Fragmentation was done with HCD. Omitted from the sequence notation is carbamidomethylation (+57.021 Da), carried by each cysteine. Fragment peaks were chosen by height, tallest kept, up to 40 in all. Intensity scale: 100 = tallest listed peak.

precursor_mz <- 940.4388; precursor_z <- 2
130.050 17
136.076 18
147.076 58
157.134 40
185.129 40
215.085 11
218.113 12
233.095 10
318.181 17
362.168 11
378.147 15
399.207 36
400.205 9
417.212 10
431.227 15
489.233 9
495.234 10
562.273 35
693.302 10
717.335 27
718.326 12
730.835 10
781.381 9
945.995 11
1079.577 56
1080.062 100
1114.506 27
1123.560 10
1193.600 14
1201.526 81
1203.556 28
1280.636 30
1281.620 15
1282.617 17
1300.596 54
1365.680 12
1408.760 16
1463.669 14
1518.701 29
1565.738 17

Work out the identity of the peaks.
y1 +Q 147.076, y2 +A 218.113, y4 +SG 362.168, y7 +HAF 717.335, y10 +SFY 1114.506, y11 +S 1201.526, y13 +YV 1463.669, b2 +AI 185.129, b4 +MT 417.212, b11 1300.596, b13 +AF 1518.701, y1-NH3 130.050, b4-H2O 399.207, b5-H2O 562.273, b11-H2O 1282.617, a2 157.134, internal MT-H2O 215.085, internal MT 233.095, imm Y 136.076

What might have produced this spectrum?
* AIMTYVSSFYHAFSGAQ (99%)